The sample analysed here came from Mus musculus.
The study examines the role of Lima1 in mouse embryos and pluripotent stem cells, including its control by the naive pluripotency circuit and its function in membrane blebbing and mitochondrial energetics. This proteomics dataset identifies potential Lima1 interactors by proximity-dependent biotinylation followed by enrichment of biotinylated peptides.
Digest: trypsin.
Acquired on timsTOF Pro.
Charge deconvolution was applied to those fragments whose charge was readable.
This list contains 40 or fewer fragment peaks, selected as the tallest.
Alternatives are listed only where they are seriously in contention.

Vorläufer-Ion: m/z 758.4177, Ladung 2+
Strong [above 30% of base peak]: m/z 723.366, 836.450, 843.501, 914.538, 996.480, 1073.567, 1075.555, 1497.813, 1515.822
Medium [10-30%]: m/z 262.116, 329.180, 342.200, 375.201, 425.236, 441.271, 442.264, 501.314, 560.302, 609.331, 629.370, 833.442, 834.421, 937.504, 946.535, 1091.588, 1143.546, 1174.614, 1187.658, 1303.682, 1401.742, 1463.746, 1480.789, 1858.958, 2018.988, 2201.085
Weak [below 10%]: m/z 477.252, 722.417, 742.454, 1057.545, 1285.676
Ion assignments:
501.314 y4
629.370 y5
742.454 y6
843.501 y7
914.538 y8
1187.658 y10
329.180 b3
442.264 b4
1057.545 y9-NH3
425.236 b4-NH3
1515.822 precursor
Interpretation: QSLLC[Carbamidomethyl]ATLQNVLR [high, 99%]
Precursor mass error: -2.0 ppm
Share of listed intensity explained: 33%
Bond coverage: 7 of 12
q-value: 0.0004
Peptide ends: one end was not made by the enzyme
Order taken from the database: Q1-L3, N10-R13